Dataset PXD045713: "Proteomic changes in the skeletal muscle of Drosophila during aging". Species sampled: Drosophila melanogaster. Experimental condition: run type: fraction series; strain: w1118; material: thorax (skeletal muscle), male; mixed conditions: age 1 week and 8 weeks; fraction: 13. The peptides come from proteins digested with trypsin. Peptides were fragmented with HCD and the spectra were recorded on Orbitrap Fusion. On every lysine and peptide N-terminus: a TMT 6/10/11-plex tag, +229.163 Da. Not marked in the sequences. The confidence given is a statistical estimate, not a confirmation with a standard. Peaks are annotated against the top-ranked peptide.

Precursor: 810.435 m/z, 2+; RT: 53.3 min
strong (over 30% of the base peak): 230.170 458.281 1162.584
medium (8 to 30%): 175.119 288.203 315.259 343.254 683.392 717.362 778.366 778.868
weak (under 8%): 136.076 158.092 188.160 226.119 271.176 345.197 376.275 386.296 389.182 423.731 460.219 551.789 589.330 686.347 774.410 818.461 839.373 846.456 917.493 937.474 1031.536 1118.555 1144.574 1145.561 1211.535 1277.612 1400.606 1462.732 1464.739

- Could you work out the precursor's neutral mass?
  Result 1618.855 Da; calc: (m/z − 1.00728) × 2.

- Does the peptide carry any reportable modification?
  Negative.

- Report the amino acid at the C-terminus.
  The residue is arginine (R).

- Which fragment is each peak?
  175.119: y1, 288.203: y2, 589.330: y5, 774.410: y7, 937.474: y8, 1162.584: y10, 1277.612: y11, 343.254: b1, 458.281: b2, 683.392: b4, 846.456: b5, 917.493: b6, 1031.536: b7, 158.092: y1-NH3, 271.176: y2-NH3, 686.347: y6-NH3, 1144.574: y10-H2O, 1145.561: y10-NH3, 315.259: a1, 818.461: a5, 226.119: internal PQ, 389.182: internal PQY, 460.219: internal PQYA, 136.076: immonium Y, 230.170: intact tag

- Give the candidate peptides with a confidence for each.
  LDPQYANATELR
Certainty: high

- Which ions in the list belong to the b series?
  b1, b2, b4, b5, b6 and b7.

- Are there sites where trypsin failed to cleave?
  Missed sites: 0.